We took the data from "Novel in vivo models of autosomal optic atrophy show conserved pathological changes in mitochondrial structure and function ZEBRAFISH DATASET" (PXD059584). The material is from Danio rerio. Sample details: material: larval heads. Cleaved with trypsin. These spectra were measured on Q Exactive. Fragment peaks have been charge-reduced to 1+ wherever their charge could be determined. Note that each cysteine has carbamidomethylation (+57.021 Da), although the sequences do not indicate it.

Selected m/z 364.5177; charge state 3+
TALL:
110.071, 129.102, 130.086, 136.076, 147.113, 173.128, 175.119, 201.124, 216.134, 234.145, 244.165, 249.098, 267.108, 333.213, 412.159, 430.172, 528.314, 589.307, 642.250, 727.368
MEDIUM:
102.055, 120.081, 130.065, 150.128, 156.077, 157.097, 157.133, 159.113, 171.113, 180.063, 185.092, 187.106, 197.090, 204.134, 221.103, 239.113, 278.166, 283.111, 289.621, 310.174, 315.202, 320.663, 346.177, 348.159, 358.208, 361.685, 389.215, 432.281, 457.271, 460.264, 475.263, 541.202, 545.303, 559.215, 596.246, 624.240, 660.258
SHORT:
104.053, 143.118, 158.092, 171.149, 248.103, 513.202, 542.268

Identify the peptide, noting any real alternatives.
EHYETVVSK [high]

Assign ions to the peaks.
147.113 is y1 +K, 234.145 is y2 +S, 333.213 is y3 +V, 432.281 is y4 +V, 267.108 is b2 +EH, 430.172 is b3 +Y, 559.215 is b4 +E, 660.258 is b5 +T, 129.102 is y1-H2O, 130.086 is y1-NH3, 216.134 is y2-H2O, 315.202 is y3-H2O, 249.098 is b2-H2O, 412.159 is b3-H2O, 541.202 is b4-H2O, 642.250 is b5-H2O, 102.055 is a1, 239.113 is a2, 159.113 is int. VS-CO, 173.128 is int. TV-CO, 187.106 is int. VS, 201.124 is int. TV, 110.071 is imm(H), 136.076 is imm(Y)

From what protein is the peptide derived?
Si:dkeyp-113d7.4 protein (krt1-19e, Q1JQ08), residues 305 to 313.

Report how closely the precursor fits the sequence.
The theoretical m/z is 364.5171, which gives an error of +1.6 ppm.

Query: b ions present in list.
b2, b3, b4 and b5.

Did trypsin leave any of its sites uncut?
None.